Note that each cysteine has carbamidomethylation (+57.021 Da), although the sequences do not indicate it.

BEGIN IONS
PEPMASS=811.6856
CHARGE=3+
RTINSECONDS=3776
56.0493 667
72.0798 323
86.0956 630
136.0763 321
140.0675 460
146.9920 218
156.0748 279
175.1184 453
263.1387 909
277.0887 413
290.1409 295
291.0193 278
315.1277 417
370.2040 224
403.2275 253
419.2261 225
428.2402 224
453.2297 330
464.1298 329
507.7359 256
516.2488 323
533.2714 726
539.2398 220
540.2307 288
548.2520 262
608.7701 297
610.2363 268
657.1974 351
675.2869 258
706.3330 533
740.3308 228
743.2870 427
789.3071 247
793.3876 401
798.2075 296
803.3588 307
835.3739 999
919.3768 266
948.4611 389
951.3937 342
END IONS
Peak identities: y7 = 835.3739, b2 = 263.1387, b5 = 533.2714, immonium L/I = 86.0956, y6 = 706.3330, y1 = 175.1184, b7 = 793.3876, y8 = 948.4611, b5-NH3 = 516.2488, immonium V = 72.0798, immonium Y = 136.0763, y2 = 290.1409, y9²⁺ = 548.2520, y3 = 403.2275, b4 = 419.2261, y9-H2O²⁺ = 539.2398
Potential peptides:
1) VYVGNPYDEDGEM[Oxidation]LEDTSLDR: 0.99
Modified residues: oxidation on M13; Molecular formula: C102H153N25O42S; Calculated monoisotopic mass: 2432.0326 Da; Matched intensity: 49%; Bonds covered: 11 of 20; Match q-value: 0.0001; Source protein: Large ribosomal subunit protein uL13 (rpl13P, I3R8A4); Taxon: Haloferax mediterranei; Residues whose order the peaks leave open: V1-Y2, V3-G4, P6-Y7, D8-E12, D16-S18

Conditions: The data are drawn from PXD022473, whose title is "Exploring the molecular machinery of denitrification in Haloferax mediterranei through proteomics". Source organism: Haloferax mediterranei ATCC 33500. Experimental condition: strain: R-4 (ATCC 33500); material: membrane fraction (detergent micelles); genotype: wild type; treatment: anaerobic with 50 mM nitrate (denitrifying); time: 6 days anaerobic incubation; medium: 20% salt water with 0.5% yeast extract; extract: Triton X-100 solubilised membrane proteins; method: reversed-phase peptide LC, positive ESI QTOF, Auto MS/MS. Proteins were proteolysed with trypsin. The spectra were recorded with CID fragmentation.